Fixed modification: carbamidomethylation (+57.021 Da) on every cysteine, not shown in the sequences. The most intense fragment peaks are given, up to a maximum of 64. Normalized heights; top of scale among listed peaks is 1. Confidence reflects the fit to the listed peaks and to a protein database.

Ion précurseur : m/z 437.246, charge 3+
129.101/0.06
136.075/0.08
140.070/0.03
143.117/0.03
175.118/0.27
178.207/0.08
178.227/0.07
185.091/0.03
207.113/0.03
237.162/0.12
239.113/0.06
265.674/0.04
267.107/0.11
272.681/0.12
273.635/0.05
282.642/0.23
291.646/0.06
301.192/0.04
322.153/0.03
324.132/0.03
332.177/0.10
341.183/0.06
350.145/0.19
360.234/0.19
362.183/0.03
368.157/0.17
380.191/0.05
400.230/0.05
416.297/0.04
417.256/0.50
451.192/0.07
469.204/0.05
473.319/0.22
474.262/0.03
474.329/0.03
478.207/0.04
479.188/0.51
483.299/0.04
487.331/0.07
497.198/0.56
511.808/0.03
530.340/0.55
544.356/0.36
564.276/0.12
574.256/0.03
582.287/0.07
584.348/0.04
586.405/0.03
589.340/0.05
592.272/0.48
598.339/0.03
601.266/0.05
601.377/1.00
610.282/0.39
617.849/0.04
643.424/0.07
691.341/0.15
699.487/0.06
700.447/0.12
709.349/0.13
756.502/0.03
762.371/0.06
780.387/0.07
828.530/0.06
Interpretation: ETHEIVALK[GG]R
Reliability: 0.99
Modified residues: a diglycine remnant of ubiquitin on K9; Elemental formula: C56H96N18O18; Calculated mass: 1308.7150 Da; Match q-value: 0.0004; Protein match: Cyclin-dependent kinase 5 (CDK5, Q00535); Position in protein: 25-34; Observed mass: 1308.716 Da
Fragment matches:
129.101/0.06 (?)
136.075/0.08 (?)
140.070/0.03 (?)
143.117/0.03 (?)
175.118/0.27 (y1)
178.207/0.08 (?)
178.227/0.07 (?)
185.091/0.03 (?)
207.113/0.03 (?)
237.162/0.12 (?)
239.113/0.06 (internal TH)
265.674/0.04 (y3²⁺)
267.107/0.11 (internal HE)
272.681/0.12 (?)
273.635/0.05 (?)
282.642/0.23 (?)
291.646/0.06 (?)
301.192/0.04 (y4²⁺)
322.153/0.03 (?)
324.132/0.03 (?)
332.177/0.10 (?)
341.183/0.06 (?)
350.145/0.19 (b3-H2O)
360.234/0.19 (?)
362.183/0.03 (internal HEI-H2O)
368.157/0.17 (b3)
380.191/0.05 (internal HEI)
400.230/0.05 (y2-NH3)
416.297/0.04 (?)
417.256/0.50 (y2)
451.192/0.07 (?)
469.204/0.05 (a4)
473.319/0.22 (?)
474.262/0.03 (?)
474.329/0.03 (?)
478.207/0.04 (?)
479.188/0.51 (b4-H2O)
483.299/0.04 (?)
487.331/0.07 (?)
497.198/0.56 (b4)
511.808/0.03 (?)
530.340/0.55 (y3)
544.356/0.36 (?)
564.276/0.12 (?)
574.256/0.03 (?)
582.287/0.07 (a5)
584.348/0.04 (y4-NH3)
586.405/0.03 (?)
589.340/0.05 (?)
592.272/0.48 (b5-H2O)
598.339/0.03 (?)
601.266/0.05 (?)
601.377/1.00 (y4)
610.282/0.39 (b5)
617.849/0.04 (?)
643.424/0.07 (?)
691.341/0.15 (b6-H2O)
699.487/0.06 (?)
700.447/0.12 (y5)
709.349/0.13 (b6)
756.502/0.03 (?)
762.371/0.06 (b7-H2O)
780.387/0.07 (b7)
828.530/0.06 (?)

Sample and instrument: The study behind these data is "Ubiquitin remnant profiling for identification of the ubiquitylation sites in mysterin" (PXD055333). The sample was taken from Homo sapiens. Conditions of this sample: strain: HEK293T; material: cells; genotype: mysterin RING finger mutant (H4014N) overexpression; extract: K-ε-GG ubiquitin remnant peptide enrichment. The proteins had been digested by trypsin. Fragmentation: HCD; instrument: Orbitrap Fusion Lumos.